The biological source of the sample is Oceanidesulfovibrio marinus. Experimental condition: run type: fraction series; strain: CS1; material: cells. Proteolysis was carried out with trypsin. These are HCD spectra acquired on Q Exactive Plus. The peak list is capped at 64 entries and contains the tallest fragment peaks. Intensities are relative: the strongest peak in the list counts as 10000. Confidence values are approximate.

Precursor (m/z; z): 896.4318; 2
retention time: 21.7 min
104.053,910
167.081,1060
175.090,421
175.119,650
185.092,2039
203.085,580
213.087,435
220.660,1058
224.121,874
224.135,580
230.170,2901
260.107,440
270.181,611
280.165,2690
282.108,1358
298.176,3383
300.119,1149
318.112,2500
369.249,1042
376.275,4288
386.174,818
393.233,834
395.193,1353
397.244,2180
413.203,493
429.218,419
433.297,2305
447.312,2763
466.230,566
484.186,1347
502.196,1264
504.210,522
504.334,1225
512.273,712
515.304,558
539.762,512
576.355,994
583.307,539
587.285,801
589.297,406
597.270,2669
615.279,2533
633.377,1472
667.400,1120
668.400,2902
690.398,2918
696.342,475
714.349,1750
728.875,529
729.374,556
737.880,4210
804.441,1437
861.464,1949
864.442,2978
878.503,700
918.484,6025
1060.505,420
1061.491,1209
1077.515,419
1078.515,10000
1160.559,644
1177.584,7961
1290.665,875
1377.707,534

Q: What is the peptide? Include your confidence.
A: MADPSIVC[Carbamidomethyl]GGNGGEAK[TMT6plex] (confident)

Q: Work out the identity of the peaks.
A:
- M immonium, 104.05
- internal PS-H2O, 167.08
- a2, 175.09
- internal PS, 185.09
- b2, 203.09
- internal DP, 213.09
- tag ion, 230.17
- internal VC[Carbamidomethyl], 260.11
- internal PSI-H2O, 280.17
- internal DPS-H2O, 282.11
- internal PSI, 298.18
- internal DPS, 300.12
- b3, 318.11
- y1, 376.28
- internal PSIV, 397.24
- internal DPSI, 413.20
- y2, 447.31
- b5-H2O, 484.19
- b5, 502.20
- y9++, 539.76
- y3, 576.36
- a6, 587.29
- y10++, 589.30
- b6-H2O, 597.27
- b6, 615.28
- y4, 633.38
- y5, 690.40
- b7-H2O, 696.34
- b7, 714.35
- y13-H2O++, 728.88
- y13-H2O++ isotope, 729.37
- y13++, 737.88
- y6, 804.44
- y7, 861.46
- y8, 918.48
- y9-H2O, 1060.51
- y9-NH3, 1061.49
- y9, 1078.52
- y10-NH3, 1160.56
- y10, 1177.58
- y11, 1290.67
- y12, 1377.71

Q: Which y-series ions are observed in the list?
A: y1, y2, y3, y4, y5, y6, y7, y8, y9, y10, y11, y12 and y13.